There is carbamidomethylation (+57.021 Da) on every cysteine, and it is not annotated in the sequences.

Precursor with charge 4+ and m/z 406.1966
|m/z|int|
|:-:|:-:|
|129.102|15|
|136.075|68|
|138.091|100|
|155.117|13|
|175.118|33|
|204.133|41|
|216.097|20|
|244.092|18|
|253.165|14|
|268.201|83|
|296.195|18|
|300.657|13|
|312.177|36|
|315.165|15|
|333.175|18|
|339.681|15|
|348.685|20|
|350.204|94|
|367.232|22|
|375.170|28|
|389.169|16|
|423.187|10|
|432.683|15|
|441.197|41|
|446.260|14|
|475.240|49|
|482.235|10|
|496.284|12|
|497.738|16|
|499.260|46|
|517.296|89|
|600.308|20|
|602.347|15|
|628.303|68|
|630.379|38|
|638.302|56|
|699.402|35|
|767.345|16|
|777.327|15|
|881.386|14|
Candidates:
* LRDNELNEYYHR (prob. 0.99)
PTMs: none
Theoretical neutral mass: 1620.7645 Da
Error: -4.4 ppm
Intensity explained: 39%
Backbone bonds with an ion: 8 of 11
Protein: Peptide chain release factor subunit 1 (prf, A0A060HNE3)
Protein positions: 198-209
Residues whose order the peaks leave open: L1-N4
Fragment ions:
136.075  immonium Y
175.118  y1
253.165  b2-NH3
312.177  y2
432.683  y6-NH3(2+)
441.197  y6(2+)
475.240  y3
482.235  b4-NH3
497.738  y7(2+)
499.260  b4
600.308  a5
628.303  b5
638.302  y4
767.345  y5
881.386  y6

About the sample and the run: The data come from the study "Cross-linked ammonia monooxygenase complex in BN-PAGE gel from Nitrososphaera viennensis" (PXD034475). Species of origin: Nitrososphaera viennensis EN76. Sample details: strain: EN76; material: membrane protein complex (ammonia monooxygenase band); treatment: DSSO cross-linking; medium: freshwater medium with ammonium chloride and pyruvate, continuous culture; extract: DDM membrane extract, BN-PAGE band 7. Proteins were subjected to digestion with trypsin. Instrument used: Q Exactive HF. Fragmentation used: HCD.